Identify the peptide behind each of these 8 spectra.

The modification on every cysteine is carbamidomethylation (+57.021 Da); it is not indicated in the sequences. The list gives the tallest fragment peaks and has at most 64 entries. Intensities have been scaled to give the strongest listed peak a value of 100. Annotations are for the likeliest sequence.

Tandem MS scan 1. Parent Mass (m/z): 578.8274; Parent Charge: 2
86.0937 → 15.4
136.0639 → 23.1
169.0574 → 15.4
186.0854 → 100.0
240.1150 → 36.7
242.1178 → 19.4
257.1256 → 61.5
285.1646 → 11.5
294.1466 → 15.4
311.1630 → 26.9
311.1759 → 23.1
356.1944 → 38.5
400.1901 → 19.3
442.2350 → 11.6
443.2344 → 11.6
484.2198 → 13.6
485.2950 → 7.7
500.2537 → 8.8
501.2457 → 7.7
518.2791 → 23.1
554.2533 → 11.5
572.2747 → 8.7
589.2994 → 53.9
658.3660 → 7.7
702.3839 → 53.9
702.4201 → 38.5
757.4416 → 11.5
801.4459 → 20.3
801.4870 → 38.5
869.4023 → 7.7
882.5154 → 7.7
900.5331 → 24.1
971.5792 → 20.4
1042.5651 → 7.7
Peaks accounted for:
589.2994,y7
702.3839,y8 +L
801.4459,y9 +V
900.5331,y10 +V
971.5792,y11 +A
186.0854,b2 +AN
257.1256,b3 +A
356.1944,b4 +V
285.1646,y3-H2O
400.1901,y5-NH3
500.2537,y6-H2O
501.2457,y6-NH3
572.2747,y7-NH3
882.5154,y10-H2O
169.0574,b2-NH3
86.0937,L/I immonium
Ranked matches:
1) ANAVVLATGGAGR (90%)

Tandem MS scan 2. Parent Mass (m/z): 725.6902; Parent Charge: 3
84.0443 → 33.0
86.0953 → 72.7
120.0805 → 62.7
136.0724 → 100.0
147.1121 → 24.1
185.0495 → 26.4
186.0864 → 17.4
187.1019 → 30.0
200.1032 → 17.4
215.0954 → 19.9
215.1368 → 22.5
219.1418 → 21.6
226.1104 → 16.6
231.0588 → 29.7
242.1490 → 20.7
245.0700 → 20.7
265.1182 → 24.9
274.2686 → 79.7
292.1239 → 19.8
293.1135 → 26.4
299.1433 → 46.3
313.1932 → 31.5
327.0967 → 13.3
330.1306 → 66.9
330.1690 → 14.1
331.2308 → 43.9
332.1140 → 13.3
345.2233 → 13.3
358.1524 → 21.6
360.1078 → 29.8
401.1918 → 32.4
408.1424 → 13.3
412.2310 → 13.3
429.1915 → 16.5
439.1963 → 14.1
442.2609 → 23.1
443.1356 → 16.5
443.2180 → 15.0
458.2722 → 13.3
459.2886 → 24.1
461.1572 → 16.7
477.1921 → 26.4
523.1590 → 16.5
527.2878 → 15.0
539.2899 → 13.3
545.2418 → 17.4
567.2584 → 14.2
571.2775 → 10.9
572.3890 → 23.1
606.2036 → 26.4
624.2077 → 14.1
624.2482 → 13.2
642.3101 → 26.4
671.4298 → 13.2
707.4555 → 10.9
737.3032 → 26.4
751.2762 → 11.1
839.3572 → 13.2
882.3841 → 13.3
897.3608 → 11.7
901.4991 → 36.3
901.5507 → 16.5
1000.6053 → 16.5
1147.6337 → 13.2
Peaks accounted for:
147.1121,y1 +K
331.2308,y3 +AI
459.2886,y4 +Q
901.4991,y8
1147.6337,y10 +FV
215.1368,b2 +IT
330.1690,b3 +D
737.3032,b6 +DEY
442.2609,y4-NH3
330.1306,VDD internal
439.1963,YQF internal
84.0443,E-H2O immonium
86.0953,L/I immonium
120.0805,F immonium
Ranked matches:
1) ITDDEYYQFVDDVIQAIK (90%)
Taxon: Klebsiella pneumoniae

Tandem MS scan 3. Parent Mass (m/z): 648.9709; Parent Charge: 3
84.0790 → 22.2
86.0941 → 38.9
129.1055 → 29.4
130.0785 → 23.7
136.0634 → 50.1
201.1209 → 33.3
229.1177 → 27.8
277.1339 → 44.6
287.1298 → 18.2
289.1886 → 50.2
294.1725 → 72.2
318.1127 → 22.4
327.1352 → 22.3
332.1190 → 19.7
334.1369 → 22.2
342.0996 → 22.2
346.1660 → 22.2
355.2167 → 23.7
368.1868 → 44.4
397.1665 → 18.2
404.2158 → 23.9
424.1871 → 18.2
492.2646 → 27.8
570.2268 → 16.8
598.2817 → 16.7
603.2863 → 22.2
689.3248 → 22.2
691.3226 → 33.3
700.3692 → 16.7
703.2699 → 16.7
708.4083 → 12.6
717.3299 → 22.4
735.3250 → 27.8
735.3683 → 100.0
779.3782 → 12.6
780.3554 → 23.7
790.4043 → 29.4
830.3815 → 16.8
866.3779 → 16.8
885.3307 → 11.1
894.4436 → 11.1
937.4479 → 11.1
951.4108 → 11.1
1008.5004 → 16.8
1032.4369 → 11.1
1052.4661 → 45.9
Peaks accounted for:
289.1886,y3 +AAK
404.2158,y4 +D
780.3554,y7 +DNF
603.2863,y16+++
294.1725,b2 +HR
735.3683,b6
368.1868,b6++
866.3779,b7 +M
937.4479,b8 +A
1052.4661,b9 +D
201.1209,y2-NH3
717.3299,b6-H2O
318.1127,MAD internal
86.0941,L/I immonium
Ranked matches:
1) HRPETNMADLDNFDAAK (99%)

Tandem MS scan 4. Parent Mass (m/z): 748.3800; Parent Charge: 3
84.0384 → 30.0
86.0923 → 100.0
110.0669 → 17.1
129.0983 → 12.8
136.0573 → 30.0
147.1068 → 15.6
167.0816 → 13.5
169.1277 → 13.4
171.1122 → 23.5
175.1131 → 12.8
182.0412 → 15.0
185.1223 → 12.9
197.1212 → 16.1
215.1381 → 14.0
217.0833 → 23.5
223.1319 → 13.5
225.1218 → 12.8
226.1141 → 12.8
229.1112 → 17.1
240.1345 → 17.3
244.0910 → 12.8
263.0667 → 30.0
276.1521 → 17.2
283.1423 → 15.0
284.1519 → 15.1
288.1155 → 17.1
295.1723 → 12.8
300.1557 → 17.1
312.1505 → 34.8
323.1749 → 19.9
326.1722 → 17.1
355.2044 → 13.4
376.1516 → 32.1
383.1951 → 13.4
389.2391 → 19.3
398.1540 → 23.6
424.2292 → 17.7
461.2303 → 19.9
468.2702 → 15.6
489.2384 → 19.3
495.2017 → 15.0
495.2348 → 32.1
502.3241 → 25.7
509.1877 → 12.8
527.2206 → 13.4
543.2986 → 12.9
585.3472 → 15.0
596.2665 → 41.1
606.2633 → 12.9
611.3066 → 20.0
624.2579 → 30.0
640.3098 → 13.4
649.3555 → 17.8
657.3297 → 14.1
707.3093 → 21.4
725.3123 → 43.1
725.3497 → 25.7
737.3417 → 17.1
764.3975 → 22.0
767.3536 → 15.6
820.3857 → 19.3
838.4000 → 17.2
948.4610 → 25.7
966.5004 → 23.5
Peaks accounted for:
276.1521,y2 +EK
389.2391,y3 +I
502.3241,y4 +L
649.3555,y5 +M[Oxidation]
764.3975,y6 +D
596.2665,b7
725.3123,b8 +E
838.4000,b9 +I
707.3093,b8-H2O
820.3857,b9-H2O
948.4610,b10-H2O
171.1122,a2
244.0910,AGD internal
283.1423,PGAG internal
300.1557,DAI internal
376.1516,IDM[Oxidation] internal
489.2384,IDM[Oxidation]L internal
Ranked matches:
1) TPPGAGDEIQLTDAIDM[Oxidation]LIEK (90%)

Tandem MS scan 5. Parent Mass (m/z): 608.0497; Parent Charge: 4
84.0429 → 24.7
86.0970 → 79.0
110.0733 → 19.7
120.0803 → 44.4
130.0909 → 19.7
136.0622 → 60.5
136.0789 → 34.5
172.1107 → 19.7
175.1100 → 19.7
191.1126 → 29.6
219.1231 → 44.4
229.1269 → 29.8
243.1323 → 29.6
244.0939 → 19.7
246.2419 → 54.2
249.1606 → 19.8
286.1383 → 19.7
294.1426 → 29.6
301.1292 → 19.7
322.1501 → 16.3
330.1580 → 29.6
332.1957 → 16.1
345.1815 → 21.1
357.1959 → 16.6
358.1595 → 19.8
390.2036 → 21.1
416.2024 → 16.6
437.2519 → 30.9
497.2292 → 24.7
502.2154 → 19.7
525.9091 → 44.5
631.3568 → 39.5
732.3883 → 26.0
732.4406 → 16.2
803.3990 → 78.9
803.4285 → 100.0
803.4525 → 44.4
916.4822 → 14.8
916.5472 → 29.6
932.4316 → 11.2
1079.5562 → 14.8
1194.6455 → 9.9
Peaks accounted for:
437.2519,y3 +YVR
732.3883,y6 +TGH
803.4285,y7 +A
916.4822,y8 +I
1079.5562,y9 +Y
332.1957,b3 +AFL
244.0939,GAD internal
286.1383,DLG internal
358.1595,EDL internal
390.2036,FLE internal
84.0429,E-H2O immonium
86.0970,L/I immonium
110.0733,H immonium
120.0803,F immonium
Ranked matches:
1) AFLEFAAEDLGADYIATGHYVR (90%)
Taxon: Klebsiella pneumoniae

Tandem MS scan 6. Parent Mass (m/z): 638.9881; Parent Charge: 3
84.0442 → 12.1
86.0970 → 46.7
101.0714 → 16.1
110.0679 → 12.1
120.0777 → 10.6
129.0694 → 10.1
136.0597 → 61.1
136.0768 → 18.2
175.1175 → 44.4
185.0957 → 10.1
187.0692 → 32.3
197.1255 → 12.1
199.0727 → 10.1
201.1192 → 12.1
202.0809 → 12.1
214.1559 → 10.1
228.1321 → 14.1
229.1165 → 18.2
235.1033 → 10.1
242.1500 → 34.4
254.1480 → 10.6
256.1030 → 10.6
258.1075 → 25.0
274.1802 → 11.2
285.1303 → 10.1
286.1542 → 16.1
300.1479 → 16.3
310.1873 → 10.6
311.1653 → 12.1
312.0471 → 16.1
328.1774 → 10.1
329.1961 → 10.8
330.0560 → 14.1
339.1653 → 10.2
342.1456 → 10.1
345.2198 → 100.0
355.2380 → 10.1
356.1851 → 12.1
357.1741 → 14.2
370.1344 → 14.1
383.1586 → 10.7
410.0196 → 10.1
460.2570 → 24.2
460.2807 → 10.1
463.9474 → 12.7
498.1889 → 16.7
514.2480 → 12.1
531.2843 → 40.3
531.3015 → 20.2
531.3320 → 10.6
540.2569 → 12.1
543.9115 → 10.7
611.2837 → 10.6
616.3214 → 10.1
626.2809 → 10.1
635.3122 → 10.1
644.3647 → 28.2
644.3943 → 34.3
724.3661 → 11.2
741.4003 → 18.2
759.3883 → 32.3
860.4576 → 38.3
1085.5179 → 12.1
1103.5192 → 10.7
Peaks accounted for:
175.1175,y1 +R
274.1802,y2 +V
345.2198,y3 +A
460.2570,y4 +D
531.2843,y5 +A
644.3647,y6 +L
759.3883,y7 +D
860.4576,y8 +T
1103.5192,y11 +GGE
242.1500,b3 +AGL
355.2380,b4 +I
741.4003,b9
514.2480,y5-NH3
1085.5179,y11-H2O
724.3661,b9-NH3
101.0714,a2
214.1559,a3
187.0692,GE internal
202.0809,NS internal
228.1321,IN internal
229.1165,DL internal
258.1075,ADA internal
357.1741,ADAV internal
84.0442,E-H2O immonium
86.0970,L/I immonium
Ranked matches:
1) AGLINSGGAAGGETDLADAVR (99%)

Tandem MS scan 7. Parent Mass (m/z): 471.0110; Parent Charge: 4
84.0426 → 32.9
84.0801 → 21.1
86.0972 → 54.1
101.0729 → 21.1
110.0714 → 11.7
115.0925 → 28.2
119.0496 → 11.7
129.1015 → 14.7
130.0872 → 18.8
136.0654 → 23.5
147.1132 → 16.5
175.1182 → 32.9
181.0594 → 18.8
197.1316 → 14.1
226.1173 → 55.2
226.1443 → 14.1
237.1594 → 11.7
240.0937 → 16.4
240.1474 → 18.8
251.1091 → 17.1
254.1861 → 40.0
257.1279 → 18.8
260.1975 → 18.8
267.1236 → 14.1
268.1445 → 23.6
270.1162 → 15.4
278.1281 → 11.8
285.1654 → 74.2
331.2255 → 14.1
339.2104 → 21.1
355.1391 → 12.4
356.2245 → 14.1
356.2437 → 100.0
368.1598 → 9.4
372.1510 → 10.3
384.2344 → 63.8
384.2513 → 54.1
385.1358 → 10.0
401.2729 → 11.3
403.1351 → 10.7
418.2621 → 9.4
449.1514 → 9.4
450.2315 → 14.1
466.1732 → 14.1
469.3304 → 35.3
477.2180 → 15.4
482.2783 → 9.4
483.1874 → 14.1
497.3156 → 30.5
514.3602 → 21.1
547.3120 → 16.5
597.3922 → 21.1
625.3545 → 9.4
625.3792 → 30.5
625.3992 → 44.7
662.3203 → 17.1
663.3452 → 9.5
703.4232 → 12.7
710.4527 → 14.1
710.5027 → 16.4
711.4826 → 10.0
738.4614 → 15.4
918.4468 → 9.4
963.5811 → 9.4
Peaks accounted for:
147.1132,y1 +K
260.1975,y2 +L
418.2621,y4 +SA
547.3120,y5 +E
918.4468,y8 +QQD
285.1654,b2 +RQ
384.2344,b3 +V
497.3156,b4 +I
625.3792,b5 +Q
738.4614,b6 +L
963.5811,b8 +PQ
129.1015,y1-H2O
130.0872,y1-NH3
268.1445,b2-NH3
356.2437,a3
372.1510,QQD internal
84.0801,K-NH3 immonium
86.0972,L/I immonium
Ranked matches:
1) RQVIQLPQQQDESALK (99%)

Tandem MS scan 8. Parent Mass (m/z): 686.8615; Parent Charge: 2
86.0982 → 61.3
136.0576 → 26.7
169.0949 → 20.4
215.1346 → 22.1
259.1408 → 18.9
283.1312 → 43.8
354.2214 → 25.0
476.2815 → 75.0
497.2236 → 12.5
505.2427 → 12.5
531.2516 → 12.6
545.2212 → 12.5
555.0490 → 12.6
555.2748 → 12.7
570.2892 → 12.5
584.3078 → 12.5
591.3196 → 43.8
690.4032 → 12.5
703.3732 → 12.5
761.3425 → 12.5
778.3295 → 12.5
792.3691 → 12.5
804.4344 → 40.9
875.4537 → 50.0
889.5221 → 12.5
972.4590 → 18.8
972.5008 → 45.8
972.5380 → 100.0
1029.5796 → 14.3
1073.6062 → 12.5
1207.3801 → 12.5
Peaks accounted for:
476.2815,y4
591.3196,y5 +D
804.4344,y7 +NV
875.4537,y8 +A
972.5008,y9 +P
259.1408,y2-NH3
169.0949,PA internal
86.0982,L/I immonium
Ranked matches:
1) ADITPANVDTVTR (90%)
Taxon: Klebsiella pneumoniae

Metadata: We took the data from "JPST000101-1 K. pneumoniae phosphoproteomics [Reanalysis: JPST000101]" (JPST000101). The sample was taken from Klebsiella pneumoniae. Phosphoproteomics of bacteria using a phosphopeptide enrichment protocol designed to identify over 1000 phosphopeptides from a single bacterial sample, used to define serine/threonine phosphorylation motifs. Digestion of the proteins employed trypsin. Spectra were acquired on TripleTOF 5600.